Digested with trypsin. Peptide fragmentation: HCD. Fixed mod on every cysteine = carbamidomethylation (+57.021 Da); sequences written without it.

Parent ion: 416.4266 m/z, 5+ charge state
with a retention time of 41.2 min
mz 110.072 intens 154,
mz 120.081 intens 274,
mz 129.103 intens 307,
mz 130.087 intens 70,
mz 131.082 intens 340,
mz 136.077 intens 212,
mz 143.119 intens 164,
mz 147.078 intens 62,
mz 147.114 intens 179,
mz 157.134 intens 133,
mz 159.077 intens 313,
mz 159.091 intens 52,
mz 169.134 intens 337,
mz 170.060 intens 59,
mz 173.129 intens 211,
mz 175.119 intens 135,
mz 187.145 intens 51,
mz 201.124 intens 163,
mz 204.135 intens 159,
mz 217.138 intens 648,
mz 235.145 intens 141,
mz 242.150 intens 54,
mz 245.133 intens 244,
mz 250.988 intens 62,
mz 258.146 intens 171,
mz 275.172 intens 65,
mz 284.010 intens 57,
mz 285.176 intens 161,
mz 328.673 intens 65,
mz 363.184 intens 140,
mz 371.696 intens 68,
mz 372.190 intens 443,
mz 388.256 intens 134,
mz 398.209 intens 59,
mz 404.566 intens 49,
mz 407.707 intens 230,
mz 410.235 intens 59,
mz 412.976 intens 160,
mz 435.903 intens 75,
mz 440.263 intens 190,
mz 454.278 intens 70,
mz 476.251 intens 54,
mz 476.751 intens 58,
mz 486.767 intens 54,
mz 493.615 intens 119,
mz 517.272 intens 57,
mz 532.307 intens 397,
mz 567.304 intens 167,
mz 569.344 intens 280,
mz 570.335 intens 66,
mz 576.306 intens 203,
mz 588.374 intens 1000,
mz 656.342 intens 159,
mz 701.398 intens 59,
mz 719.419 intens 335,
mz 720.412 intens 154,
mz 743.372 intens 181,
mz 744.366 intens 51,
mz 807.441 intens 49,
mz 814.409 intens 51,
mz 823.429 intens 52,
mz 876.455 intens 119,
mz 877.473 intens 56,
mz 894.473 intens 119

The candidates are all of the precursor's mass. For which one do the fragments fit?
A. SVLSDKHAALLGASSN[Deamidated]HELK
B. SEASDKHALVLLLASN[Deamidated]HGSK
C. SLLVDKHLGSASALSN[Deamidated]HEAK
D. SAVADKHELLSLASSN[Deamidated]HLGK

Select D (SAVADKHELLSLASSN[Deamidated]HLGK). Ion matches (b and y): 2 for A, 6 for B, 2 for C and 13 for D.

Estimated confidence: almost certain
Matched peaks:
| m/z | ion |
|---|---|
| 110.07 | imm(H) |
| 129.10 | y1-H2O |
| 130.09 | y1-NH3 |
| 131.08 | a2 |
| 147.11 | y1 |
| 159.08 | b2 |
| 204.14 | y2 |
| 242.15 | int(AVA) |
| 258.15 | b3 |
| 328.67 | y6 2+ |
| 363.18 | y7-H2O 2+ |
| 372.19 | y7 2+ |
| 407.71 | y8 2+ |
| 454.28 | y4 |
| 476.25 | b9 2+ |
| 476.75 | b9 2+ M+1 |
| 567.30 | b11-H2O 2+ |
| 576.31 | b11 2+ |
| 656.34 | y6 |
| 743.37 | y7 |
| 814.41 | y8 |